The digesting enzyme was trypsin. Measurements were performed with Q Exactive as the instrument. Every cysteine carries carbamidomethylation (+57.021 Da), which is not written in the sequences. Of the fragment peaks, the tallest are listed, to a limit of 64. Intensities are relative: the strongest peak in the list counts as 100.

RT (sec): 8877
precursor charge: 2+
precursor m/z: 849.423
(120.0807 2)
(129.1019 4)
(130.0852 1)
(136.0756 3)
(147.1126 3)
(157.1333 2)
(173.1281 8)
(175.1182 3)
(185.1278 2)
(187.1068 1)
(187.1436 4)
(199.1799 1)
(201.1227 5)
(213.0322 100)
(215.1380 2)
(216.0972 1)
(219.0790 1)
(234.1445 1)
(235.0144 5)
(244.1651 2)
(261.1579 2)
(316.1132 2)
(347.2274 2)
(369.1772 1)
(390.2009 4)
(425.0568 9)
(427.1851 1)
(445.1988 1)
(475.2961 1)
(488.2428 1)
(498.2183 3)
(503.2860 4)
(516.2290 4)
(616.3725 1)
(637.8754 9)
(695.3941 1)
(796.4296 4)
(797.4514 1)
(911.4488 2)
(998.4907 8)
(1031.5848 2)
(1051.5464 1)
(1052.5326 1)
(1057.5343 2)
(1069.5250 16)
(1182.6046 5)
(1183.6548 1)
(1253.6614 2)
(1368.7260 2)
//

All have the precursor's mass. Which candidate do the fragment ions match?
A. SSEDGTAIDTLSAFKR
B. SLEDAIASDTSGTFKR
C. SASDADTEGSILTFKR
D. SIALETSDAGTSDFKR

B, sequence SLEDAIASDTSGTFKR. Matched ions (b and y): 1 for A, 11 for B, 1 for C and 2 for D.

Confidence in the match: 99%
Fragment assignments: 120.0807 is Imm-F; 173.1281 is a2; 175.1182 is y1; 201.1227 is b2; 316.1132 is internal EDA; 427.1851 is b4-H2O; 445.1988 is b4; 498.2183 is b5-H2O; 516.2290 is b5; 695.3941 is y6; 796.4296 is y7; 911.4488 is y8; 998.4907 is y9; 1069.5250 is y10; 1182.6046 is y11; 1253.6614 is y12